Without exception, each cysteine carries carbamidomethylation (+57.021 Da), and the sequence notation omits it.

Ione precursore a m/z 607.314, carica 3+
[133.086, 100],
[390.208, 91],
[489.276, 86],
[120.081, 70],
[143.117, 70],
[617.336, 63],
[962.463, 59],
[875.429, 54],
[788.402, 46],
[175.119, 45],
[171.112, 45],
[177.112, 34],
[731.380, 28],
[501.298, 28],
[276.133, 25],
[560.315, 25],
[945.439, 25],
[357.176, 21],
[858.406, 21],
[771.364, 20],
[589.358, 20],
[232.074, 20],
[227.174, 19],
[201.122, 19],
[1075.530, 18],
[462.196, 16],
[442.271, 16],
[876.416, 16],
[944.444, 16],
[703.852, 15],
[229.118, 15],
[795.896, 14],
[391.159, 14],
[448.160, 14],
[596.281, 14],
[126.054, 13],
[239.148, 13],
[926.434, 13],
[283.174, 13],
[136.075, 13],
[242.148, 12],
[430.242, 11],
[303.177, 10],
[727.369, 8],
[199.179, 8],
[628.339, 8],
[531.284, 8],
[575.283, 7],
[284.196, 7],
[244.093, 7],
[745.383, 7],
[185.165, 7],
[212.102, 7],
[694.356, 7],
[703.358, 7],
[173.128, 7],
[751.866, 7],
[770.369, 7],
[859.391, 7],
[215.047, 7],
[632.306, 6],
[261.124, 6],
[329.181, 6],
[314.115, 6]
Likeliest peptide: GLIDAFGALSSGNGAVSQR - high
Bonds covered: 13 of 18
Organism: Homo sapiens
Neutral mass: 1818.920 Da
Residues whose order the peaks leave open: G1-L2, D4-F6, G7-A8, N13-G14
Assignments: 175.119 is y(1); 303.177 is y(2); 390.208 is y(3); 489.276 is y(4); 560.315 is y(5); 731.380 is y(7); 788.402 is y(8); 875.429 is y(9); 962.463 is y(10); 171.112 is b(2); 284.196 is b(3); 617.336 is b(6); 745.383 is b(8); 771.364 is y(8)-NH3; 858.406 is y(9)-NH3; 944.444 is y(10)-H2O; 945.439 is y(10)-NH3; 727.369 is b(8)-H2O; 143.117 is a(2); 173.128 is int(LS-CO); 199.179 is int(LI-CO); 201.122 is int(LS); 227.174 is int(LI); 229.118 is int(ID); 242.148 is int(GAL); 276.133 is int(AFG); 329.181 is int(GALS); 391.159 is int(DAFG); 120.081 is F immonium

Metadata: The sample derives from Homo sapiens. The sample: material: colorectal tissue, microdissected cells (FFPE); clinical group: normal mucosa. Acquired with HCD fragmentation.